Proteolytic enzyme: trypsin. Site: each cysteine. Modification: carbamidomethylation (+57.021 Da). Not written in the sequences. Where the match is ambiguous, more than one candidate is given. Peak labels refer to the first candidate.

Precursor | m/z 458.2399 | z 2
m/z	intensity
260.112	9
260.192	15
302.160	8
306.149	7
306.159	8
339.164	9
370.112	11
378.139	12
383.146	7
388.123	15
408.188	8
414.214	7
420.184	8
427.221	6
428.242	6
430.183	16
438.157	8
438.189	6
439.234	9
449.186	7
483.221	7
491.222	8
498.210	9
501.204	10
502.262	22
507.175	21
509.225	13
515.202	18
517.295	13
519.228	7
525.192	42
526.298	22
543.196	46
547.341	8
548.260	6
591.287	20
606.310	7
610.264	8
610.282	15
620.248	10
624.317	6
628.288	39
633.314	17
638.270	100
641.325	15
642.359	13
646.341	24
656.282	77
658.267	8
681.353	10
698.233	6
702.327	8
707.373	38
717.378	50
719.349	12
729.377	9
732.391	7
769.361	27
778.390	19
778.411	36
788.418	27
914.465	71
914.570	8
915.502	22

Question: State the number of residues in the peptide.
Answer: 8 residues long.

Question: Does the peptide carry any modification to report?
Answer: No, none to report.

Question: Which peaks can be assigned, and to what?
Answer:
- b6-H2O, 638.27
- b6, 656.28
- b5, 543.20
- b5-H2O, 525.19
- a6, 628.29
- y6, 707.37
- y7, 778.41
- b7, 769.36
- a5, 515.20
- y2, 260.19
- y5, 547.34
- b4-H2O, 438.16

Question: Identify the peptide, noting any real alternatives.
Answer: HACSSIIK, probability 99%

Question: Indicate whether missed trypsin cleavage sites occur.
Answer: There are none.

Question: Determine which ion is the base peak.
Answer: For m/z 638.270, the assignment is b6-H2O: the first 6 residues (HACSSI), charge 1+ after loss of water.

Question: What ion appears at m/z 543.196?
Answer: The peak at m/z 543.196 is b5: the first 5 residues (HACSS), charge 1+.

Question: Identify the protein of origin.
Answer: Exportin-5 (XPO5, Q9HAV4), residues 603 to 610.